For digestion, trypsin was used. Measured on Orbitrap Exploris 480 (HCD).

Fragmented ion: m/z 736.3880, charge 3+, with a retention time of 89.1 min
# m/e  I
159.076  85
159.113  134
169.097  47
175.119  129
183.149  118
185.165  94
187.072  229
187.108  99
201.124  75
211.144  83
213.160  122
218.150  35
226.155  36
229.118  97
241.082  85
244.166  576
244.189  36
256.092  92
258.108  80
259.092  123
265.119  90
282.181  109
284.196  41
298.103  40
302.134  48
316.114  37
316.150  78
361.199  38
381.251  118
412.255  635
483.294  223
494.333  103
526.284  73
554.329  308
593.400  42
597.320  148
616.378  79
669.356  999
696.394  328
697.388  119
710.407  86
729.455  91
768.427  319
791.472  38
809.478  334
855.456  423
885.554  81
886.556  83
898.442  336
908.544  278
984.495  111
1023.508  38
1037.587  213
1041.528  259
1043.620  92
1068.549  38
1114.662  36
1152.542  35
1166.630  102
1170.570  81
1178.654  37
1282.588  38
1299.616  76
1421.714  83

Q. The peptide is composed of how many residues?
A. Its length is 22 residues.

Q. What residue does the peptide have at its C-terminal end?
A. K (lysine).

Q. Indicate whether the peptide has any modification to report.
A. Modified: yes (deamidation on N2).

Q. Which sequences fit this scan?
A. VN[Deamidated]TPIAVLVEEGESVDAAPAPK
Match probability: 95%

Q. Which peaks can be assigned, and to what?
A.
* 159.076 = internal EG-CO
* 169.097 = internal AP
* 183.149 = internal PI-CO
* 185.165 = internal VL-CO
* 187.072 = internal EG
* 187.108 = a2
* 201.124 = internal VE-CO
* 211.144 = internal PI
* 213.160 = internal VL
* 226.155 = y2-H2O
* 229.118 = internal VE
* 241.082 = internal EE-H2O
* 244.166 = y2
* 258.108 = internal DAA
* 259.092 = internal EE
* 282.181 = internal PIA
* 284.196 = internal IAV
* 298.103 = internal EEG-H2O
* 302.134 = internal SVD
* 316.114 = internal EEG
* 316.150 = b3
* 381.251 = internal PIAV
* 412.255 = y4
* 483.294 = y5
* 494.333 = internal PIAVL
* 526.284 = b5
* 554.329 = y6
* 593.400 = internal PIAVLV
* 597.320 = b6
* 669.356 = y7
* 696.394 = b7
* 768.427 = y8
* 791.472 = b8-H2O
* 809.478 = b8
* 855.456 = y9
* 908.544 = b9
* 984.495 = y10
* 1023.508 = y11-H2O
* 1037.587 = b10
* 1041.528 = y11
* 1152.542 = y12-H2O
* 1166.630 = b11
* 1170.570 = y12
* 1282.588 = y13-NH3
* 1299.616 = y13
* 1421.714 = b14-H2O

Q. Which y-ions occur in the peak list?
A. y2, y4, y5, y6, y7, y8, y9, y10, y11, y12 and y13.

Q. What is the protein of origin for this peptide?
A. Pyruvate dehydrogenase E1 component subunit beta (Pden_3891, A1B8W3), residues 70 to 91.

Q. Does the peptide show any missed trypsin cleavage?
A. None present.